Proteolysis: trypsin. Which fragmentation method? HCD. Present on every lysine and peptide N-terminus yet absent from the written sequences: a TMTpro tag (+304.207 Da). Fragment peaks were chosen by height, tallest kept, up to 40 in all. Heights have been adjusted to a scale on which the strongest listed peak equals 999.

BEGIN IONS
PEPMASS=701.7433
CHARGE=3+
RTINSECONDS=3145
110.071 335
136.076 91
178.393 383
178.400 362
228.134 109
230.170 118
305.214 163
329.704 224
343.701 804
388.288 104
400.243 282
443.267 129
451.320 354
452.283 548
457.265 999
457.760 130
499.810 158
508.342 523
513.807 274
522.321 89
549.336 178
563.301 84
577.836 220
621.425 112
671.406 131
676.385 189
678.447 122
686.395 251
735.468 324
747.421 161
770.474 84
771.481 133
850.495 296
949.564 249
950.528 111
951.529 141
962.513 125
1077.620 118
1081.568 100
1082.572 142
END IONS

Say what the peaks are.
451.320 -> y1 | 508.342 -> y2 | 621.425 -> y3 | 678.447 -> y4 | 735.468 -> y5 | 850.495 -> y6 | 949.564 -> y7 | 1077.620 -> y8 | 452.283 -> b1 | 549.336 -> b2 | 686.395 -> b3 | 343.701 -> b3++ | 400.243 -> b4++ | 457.265 -> b5++ | 513.807 -> b6++ | 577.836 -> b7++ | 228.134 -> internal LN | 110.071 -> imm. H | 305.214 -> whole tag

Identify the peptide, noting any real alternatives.
FPHLNIQVDGGLGK [confident]

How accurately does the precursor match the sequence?
The mass error is -2.5 ppm, as the calculated m/z is 701.7451.

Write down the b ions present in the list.
b1, b2, b3, b4, b5, b6 and b7.

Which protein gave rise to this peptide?
Ribulose-phosphate 3-epimerase (RPE1, P46969), residues 177 to 190.

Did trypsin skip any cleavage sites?
Missed sites: 0.